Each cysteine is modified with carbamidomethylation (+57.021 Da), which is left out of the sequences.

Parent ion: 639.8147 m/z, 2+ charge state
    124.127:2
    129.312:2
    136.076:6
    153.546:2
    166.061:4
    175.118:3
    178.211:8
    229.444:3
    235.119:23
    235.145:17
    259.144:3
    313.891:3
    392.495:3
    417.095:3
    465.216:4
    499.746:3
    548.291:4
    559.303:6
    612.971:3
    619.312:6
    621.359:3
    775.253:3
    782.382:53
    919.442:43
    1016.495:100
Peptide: YVPHYNTQTR
Posterior probability: 99%
Formula: C57H83N17O17
Calculated monoisotopic mass: 1277.6153 Da
Error: -0.3 ppm
Share of listed intensity explained: 83%
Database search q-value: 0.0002
Protein match: DNA repair protein complementing XP-C cells homolog (LOC113508369, A0A7E5X1V4)
Protein's organism: Trichoplusia ni
Observed mass: 1277.615 Da
Order taken from the database: Y1-V2, N6-T9
Ions assigned: 175.118 y1, 619.312 y5, 782.382 y6, 919.442 y7, 1016.495 y8, 259.144 y2-NH3, 499.746 y8-H2O++, 235.145 a2, 235.119 PH internal, 136.076 Imm-Y

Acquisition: The study's record names Spodoptera frugiperda and Trichoplusia ni. Sample conditions: strain: High Five; material: cells; extract: tryptic peptides, high pH reversed-phase prefractionated; method: MaxQuant Andromeda peak list, HCD FTMS. For digestion, trypsin was used. Fragment m/z values are singly charged equivalents where a charge could be assigned, and as recorded otherwise.